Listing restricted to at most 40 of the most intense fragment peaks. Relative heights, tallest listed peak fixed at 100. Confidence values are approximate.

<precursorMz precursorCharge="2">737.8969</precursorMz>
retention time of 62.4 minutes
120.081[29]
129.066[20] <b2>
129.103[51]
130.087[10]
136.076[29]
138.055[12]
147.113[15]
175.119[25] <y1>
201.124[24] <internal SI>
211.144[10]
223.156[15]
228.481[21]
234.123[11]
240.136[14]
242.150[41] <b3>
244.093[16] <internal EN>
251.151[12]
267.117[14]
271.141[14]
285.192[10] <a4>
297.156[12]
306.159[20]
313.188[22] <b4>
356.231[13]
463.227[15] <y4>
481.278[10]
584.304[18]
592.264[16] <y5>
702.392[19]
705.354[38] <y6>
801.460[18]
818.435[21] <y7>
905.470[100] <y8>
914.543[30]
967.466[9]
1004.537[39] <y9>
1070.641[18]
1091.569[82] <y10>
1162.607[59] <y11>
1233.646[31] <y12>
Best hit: AGIAASVSILENSSR
Estimated confidence: 99%
Elemental formula: C61H107N19O23
Precursor error: +0.4 ppm
Share of listed intensity explained: 57%
Backbone bonds with an ion: 11 of 14
From protein: Zinc finger protein 516 (ZNF516, Q92618)
Protein's organism: Homo sapiens
Precursor neutral mass: 1473.779 Da
Order not shown by the fragments: A1-G2, N12-S14

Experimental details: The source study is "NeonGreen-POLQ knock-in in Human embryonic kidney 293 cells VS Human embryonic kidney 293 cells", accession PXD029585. The sample was obtained from Homo sapiens. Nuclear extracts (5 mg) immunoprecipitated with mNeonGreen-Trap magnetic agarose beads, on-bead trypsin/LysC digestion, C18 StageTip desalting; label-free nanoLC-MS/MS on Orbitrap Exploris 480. Sample details: strain: HEK-293T; material: nuclear extract; extract: mNeonGreen-Trap immunoprecipitation. The proteins underwent trypsin digestion. How were the spectra acquired? On Orbitrap Exploris 480, using HCD.